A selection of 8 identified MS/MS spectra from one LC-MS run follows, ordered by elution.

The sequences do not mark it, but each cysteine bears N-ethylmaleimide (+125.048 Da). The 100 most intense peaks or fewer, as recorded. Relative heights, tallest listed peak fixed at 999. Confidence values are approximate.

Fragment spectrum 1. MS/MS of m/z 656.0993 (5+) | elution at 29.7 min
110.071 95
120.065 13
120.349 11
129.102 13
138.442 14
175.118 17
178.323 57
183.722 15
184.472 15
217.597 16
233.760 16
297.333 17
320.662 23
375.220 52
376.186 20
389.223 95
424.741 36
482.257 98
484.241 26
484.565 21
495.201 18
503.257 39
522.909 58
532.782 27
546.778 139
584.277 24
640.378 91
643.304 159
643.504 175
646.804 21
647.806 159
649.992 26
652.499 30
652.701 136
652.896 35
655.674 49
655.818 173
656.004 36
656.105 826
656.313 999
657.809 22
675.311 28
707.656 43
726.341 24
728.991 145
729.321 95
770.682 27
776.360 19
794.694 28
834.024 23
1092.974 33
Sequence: LREAVAHADEPSATM[Oxidation]DDHFAEAQQHQAER
Assignment confidence: 0.90
Lower-ranked matches: -
Molecular formula: C135H206N44O50S; Matched intensity: 57%; Cleavages seen: 13 of 28; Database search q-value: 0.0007; Protein match: Proteophosphoglycan ppg1 (FGENESH: predicted gene_1.696, A0A0K3C8M9); Protein positions: 62-90; Observed mass: 3275.460 Da; Residues the ladder does not order: L1-A6, P11-D16, A20-E21, A22-Q24, Q26-E28
Explained peaks: 175.118 y1, 503.257 y4, 320.662 y5++, 484.241 y8++, 584.277 y10++, 657.809 y11++, 726.341 y12++, 484.565 y12+++, 522.909 y13+++, 1092.974 y19++, 728.991 y19+++, 834.024 y22+++, 640.378 b6, 389.223 b7++, 424.741 b8++, 482.257 b9++, 546.778 b10++, 770.682 b21+++, 376.186 y6-NH3++, 643.304 prec-CH4SO^5, 652.499 prec-H2O^5, 652.701 prec-NH3^5, 656.105 prec^5, 110.071 immonium H, 643.504 prec-CH4SO^5 isotope, 652.896 prec-NH3^5 isotope, 729.321 y19+++ isotope

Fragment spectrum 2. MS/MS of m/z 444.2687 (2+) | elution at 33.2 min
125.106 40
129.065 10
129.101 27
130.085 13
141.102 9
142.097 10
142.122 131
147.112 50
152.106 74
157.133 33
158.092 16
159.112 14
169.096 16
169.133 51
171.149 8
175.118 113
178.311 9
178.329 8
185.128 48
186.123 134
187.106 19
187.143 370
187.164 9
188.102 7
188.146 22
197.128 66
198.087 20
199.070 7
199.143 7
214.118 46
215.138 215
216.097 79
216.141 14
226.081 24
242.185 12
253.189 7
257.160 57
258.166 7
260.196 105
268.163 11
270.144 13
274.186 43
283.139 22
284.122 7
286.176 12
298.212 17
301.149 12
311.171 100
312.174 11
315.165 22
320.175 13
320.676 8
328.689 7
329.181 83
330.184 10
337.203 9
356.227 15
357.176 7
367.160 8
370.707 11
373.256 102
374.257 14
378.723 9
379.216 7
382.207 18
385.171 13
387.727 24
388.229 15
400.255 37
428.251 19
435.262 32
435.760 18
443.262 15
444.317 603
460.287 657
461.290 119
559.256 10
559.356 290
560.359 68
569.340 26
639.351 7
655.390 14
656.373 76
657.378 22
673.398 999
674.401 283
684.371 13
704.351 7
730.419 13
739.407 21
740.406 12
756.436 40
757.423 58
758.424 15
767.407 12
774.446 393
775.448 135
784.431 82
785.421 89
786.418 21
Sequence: LTNVSVVR
Assignment confidence: 0.99
Lower-ranked matches: -
Molecular formula: C38H70N12O12; Matched intensity: 74%; Cleavages seen: 7 of 7; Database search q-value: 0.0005; Observed mass: 886.523 Da; Residues the ladder does not order: none
Explained peaks: 175.118 y1, 274.186 y2, 373.256 y3, 460.287 y4, 559.356 y5, 673.398 y6, 337.203 y6++, 774.446 y7, 387.727 y7++, 215.138 b2, 329.181 b3, 428.251 b4, 158.092 y1-NH3, 257.160 y2-NH3, 356.227 y3-NH3, 655.390 y6-H2O, 656.373 y6-NH3, 328.689 y6-NH3++, 756.436 y7-H2O, 757.423 y7-NH3, 378.723 y7-H2O++, 379.216 y7-NH3++, 197.128 b2-H2O, 311.171 b3-H2O, 187.143 a2, 400.255 a4, 435.262 prec-H2O++, 159.112 VS-CO internal, 169.096 VS-H2O internal, 171.149 VV-CO internal, 186.123 NV-CO internal, 187.106 VS internal, 188.102 TN-CO internal, 198.087 TN-H2O internal, 199.143 VV internal, 214.118 NV internal, 216.097 TN internal, 268.163 VSV-H2O internal, 283.139 NVS-H2O internal, 286.176 VSV internal, 301.149 NVS internal, 315.165 TNV internal, 188.146 a2 isotope, 216.141 b2 isotope, 258.166 y2-NH3 isotope, 312.174 b3-H2O isotope, 330.184 b3 isotope, 374.257 y3 isotope, 388.229 y7++ isotope, 435.760 prec-H2O++ isotope, 461.290 y4 isotope, 560.359 y5 isotope, 657.378 y6-NH3 isotope, 674.401 y6 isotope, 758.424 y7-NH3 isotope, 775.448 y7 isotope

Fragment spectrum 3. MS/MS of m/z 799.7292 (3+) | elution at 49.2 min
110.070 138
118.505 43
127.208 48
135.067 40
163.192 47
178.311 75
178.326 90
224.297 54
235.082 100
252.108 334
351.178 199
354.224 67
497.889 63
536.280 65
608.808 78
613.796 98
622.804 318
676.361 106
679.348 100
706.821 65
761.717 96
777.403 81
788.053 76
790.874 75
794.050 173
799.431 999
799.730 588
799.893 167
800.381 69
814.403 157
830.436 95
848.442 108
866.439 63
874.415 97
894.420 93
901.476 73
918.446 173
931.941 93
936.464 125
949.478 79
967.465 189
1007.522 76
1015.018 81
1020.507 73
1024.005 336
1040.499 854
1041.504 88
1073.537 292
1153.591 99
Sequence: NHVLADLADGTHIPEPHASTSSK
Assignment confidence: 0.90
Lower-ranked matches: -
Molecular formula: C102H161N31O36; Matched intensity: 59%; Cleavages seen: 9 of 22; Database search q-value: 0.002; Observed mass: 2396.166 Da; Residues the ladder does not order: D6-D9, G10-H12, P14-E15, P16-K23
Explained peaks: 814.403 y8, 1040.499 y10, 1153.591 y11, 931.941 y18++, 967.465 y19++, 1024.005 y20++, 1073.537 y21++, 761.717 y22+++, 252.108 b2, 351.178 b3, 949.478 b9, 622.804 b12++, 679.348 b13++, 1015.018 y20-H2O++, 235.082 b2-NH3, 613.796 b12-H2O++, 936.464 b18-NH3++, 794.050 prec-NH3+++, 799.730 prec+++, 110.070 immonium H, 1041.504 y10 isotope

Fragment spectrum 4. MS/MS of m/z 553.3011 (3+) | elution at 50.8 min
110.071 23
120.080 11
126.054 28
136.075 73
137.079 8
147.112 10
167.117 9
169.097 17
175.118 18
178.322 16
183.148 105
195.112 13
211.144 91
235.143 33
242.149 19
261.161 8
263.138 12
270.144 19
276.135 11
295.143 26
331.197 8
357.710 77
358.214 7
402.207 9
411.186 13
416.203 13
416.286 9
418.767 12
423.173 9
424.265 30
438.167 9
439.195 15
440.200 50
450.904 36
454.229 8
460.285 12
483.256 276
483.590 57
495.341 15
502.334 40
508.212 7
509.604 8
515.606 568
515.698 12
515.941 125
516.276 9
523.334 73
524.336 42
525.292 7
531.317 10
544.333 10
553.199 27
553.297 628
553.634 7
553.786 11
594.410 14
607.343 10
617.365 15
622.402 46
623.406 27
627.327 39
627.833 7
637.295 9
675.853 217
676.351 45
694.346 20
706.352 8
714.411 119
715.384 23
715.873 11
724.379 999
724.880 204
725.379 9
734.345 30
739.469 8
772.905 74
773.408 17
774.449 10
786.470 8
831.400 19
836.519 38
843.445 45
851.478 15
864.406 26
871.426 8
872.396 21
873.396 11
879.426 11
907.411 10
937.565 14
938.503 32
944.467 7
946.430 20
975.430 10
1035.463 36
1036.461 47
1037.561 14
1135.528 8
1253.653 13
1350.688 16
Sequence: IPPPSEVSHPDLLTR
Assignment confidence: 0.99
Lower-ranked matches: -
Molecular formula: C74H120N20O23; Matched intensity: 76%; Cleavages seen: 11 of 14; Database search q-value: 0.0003; Observed mass: 1656.881 Da; Residues the ladder does not order: S5-E6, L12-T14
Explained peaks: 175.118 y1, 502.334 y4, 617.365 y5, 714.411 y6, 357.710 y6++, 851.478 y7, 938.503 y8, 1037.561 y9, 1253.653 y11, 627.327 y11++, 1350.688 y12, 675.853 y12++, 450.904 y12+++, 724.379 y13++, 483.256 y13+++, 772.905 y14++, 515.606 y14+++, 211.144 b2, 183.148 a2, 553.297 prec+++, 167.117 PP-CO internal, 195.112 PP internal, 411.186 PPSE internal, 637.295 PSEVSH internal, 110.071 immonium H, 358.214 y6++ isotope, 483.590 y13+++ isotope, 515.941 y14+++ isotope, 516.276 y14+++ 2nd isotope, 553.634 prec+++ isotope, 627.833 y11++ isotope, 676.351 y12++ isotope, 724.880 y13++ isotope, 725.379 y13++ 2nd isotope, 773.408 y14++ isotope

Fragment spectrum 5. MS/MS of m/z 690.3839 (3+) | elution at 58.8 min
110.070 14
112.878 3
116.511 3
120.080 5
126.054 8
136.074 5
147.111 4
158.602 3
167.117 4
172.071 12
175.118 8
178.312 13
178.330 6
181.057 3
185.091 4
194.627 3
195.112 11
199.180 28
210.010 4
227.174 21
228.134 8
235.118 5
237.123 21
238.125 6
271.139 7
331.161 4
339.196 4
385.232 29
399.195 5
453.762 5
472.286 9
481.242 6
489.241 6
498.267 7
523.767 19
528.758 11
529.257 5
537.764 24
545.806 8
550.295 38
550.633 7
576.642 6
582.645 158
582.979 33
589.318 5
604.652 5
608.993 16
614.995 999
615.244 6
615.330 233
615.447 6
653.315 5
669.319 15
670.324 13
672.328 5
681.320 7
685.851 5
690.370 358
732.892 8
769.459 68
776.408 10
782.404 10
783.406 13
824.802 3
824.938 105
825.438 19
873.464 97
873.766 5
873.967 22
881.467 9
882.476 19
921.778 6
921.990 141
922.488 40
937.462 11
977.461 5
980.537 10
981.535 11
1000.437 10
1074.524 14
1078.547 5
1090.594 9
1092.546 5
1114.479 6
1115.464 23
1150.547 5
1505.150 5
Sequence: LLPPPSSSLSPSHPSLPVTR
Assignment confidence: 0.90
Lower-ranked matches: -
Molecular formula: C93H153N25O28; Matched intensity: 70%; Cleavages seen: 11 of 19; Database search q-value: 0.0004; Protein match: Proteophosphoglycan ppg4 (FGENESH: predicted gene_4.28, A0A0K3CGU3); Protein positions: 342-361; Observed mass: 2068.130 Da; Residues the ladder does not order: S7-L9, P11-S12, P14-L16, P17-T19
Explained peaks: 175.118 y1, 472.286 y4, 769.459 y7, 385.232 y7++, 453.762 y8++, 1090.594 y10, 545.806 y10++, 589.318 y11++, 732.892 y14++, 776.408 y15++, 824.938 y16++, 873.464 y17++, 582.645 y17+++, 921.990 y18++, 614.995 y18+++, 227.174 b2, 228.134 y4-NH3++, 199.180 a2, 110.070 immonium H, 582.979 y17+++ isotope, 615.330 y18+++ isotope, 825.438 y16++ isotope, 873.967 y17++ isotope, 922.488 y18++ isotope

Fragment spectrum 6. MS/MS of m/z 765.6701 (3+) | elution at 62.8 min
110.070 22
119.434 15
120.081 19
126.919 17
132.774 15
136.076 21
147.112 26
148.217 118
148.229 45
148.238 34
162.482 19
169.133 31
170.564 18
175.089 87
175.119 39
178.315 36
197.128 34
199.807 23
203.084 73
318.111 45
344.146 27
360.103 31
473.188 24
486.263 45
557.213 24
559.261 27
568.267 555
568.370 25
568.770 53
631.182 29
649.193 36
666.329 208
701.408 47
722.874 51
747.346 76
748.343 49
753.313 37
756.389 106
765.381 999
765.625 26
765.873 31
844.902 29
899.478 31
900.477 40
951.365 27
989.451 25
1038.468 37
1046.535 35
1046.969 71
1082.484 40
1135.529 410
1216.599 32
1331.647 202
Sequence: MADSSDDELPVPGSFHNFSSR
Assignment confidence: 0.99
Lower-ranked matches: -
Molecular formula: C97H143N27O36S; Matched intensity: 54%; Cleavages seen: 10 of 20; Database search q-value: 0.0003; Protein match: ubiquitinyl hydrolase 1 (FGENESH: predicted gene_1.391, A0A0K3C7S1); Protein positions: 1326-1346; Observed mass: 2293.988 Da; Residues the ladder does not order: S4-D6, D7-E8, P10-V11, G13-F15, H16-S20
Explained peaks: 175.119 y1, 747.346 y6, 1038.468 y9, 1135.529 y10, 568.267 y10++, 1331.647 y12, 666.329 y12++, 722.874 y13++, 844.902 y15++, 989.451 y18++, 1046.969 y19++, 1082.484 y20++, 203.084 b2, 318.111 b3, 559.261 y10-H2O++, 1216.599 y11-H2O, 175.089 a2, 169.133 PV-CO internal, 197.128 PV internal, 360.103 DDE internal, 473.188 DDEL internal, 110.070 immonium H, 120.081 immonium F, 568.770 y10++ isotope, 748.343 y6 isotope

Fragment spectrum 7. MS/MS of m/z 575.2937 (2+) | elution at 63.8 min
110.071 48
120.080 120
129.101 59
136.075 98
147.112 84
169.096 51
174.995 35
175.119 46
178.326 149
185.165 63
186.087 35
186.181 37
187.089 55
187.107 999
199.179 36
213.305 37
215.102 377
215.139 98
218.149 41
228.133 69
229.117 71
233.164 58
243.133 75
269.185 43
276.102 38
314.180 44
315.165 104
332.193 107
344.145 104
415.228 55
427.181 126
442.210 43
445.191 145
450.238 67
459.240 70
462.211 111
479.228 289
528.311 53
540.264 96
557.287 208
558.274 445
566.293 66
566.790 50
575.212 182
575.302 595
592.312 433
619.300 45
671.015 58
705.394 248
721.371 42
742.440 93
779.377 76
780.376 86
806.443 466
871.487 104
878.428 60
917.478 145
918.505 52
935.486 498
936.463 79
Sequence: DVETLLM[Oxidation]QGK
Assignment confidence: 0.99
Lower-ranked matches: -
Molecular formula: C48H84N12O18S; Matched intensity: 67%; Cleavages seen: 7 of 9; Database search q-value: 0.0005; Observed mass: 1148.573 Da; Residues the ladder does not order: D1-V2, Q8-G9
Explained peaks: 147.112 y1, 332.193 y3, 479.228 y4, 592.312 y5, 705.394 y6, 806.443 y7, 935.486 y8, 215.102 b2, 344.145 b3, 445.191 b4, 558.274 b5, 129.101 y1-H2O, 314.180 y3-H2O, 315.165 y3-NH3, 415.228 y4-CH4SO, 528.311 y5-CH4SO, 742.440 y7-CH4SO, 871.487 y8-CH4SO, 917.478 y8-H2O, 459.240 y8-H2O++, 427.181 b4-H2O, 540.264 b5-H2O, 187.107 a2, 566.293 prec-H2O++, 186.087 QG internal, 215.139 TL internal, 229.117 VE internal, 276.102 M[Oxidation]Q internal, 566.790 prec-H2O++ isotope

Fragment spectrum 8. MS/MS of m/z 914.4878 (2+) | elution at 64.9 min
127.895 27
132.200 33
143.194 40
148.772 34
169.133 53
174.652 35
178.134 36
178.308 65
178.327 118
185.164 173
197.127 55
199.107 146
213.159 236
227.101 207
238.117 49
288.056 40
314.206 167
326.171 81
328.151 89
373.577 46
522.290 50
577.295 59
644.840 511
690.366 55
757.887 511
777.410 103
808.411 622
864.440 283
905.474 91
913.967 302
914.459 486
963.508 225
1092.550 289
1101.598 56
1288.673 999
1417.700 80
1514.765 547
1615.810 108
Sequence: IVTPEPVEVSSLTETAR
Assignment confidence: 0.99
Lower-ranked matches: -
Molecular formula: C79H134N20O29; Matched intensity: 80%; Cleavages seen: 9 of 16; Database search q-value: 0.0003; Observed mass: 1826.961 Da; Residues the ladder does not order: I1-V2, P6-V7, S11-L12, T13-R17
Explained peaks: 577.295 y5, 777.410 y7, 864.440 y8, 963.508 y9, 1092.550 y10, 1288.673 y12, 644.840 y12++, 1417.700 y13, 1514.765 y14, 757.887 y14++, 1615.810 y15, 808.411 y15++, 213.159 b2, 314.206 b3, 522.290 b5-H2O, 185.164 a2, 905.474 prec-H2O++, 169.133 PV-CO internal, 197.127 PV internal, 199.107 TP internal, 227.101 PE internal, 326.171 EPV internal, 328.151 TPE internal

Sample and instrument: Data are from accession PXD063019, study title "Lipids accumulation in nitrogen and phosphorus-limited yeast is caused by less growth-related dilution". Species in the dataset: Yarrowia lipolytica and Rhodotorula toruloides. The sample: strain: IFO0880; material: cells; method: label-free data-dependent acquisition, Orbitrap Fusion Lumos. Protease used: trypsin. Peptides were fragmented with HCD.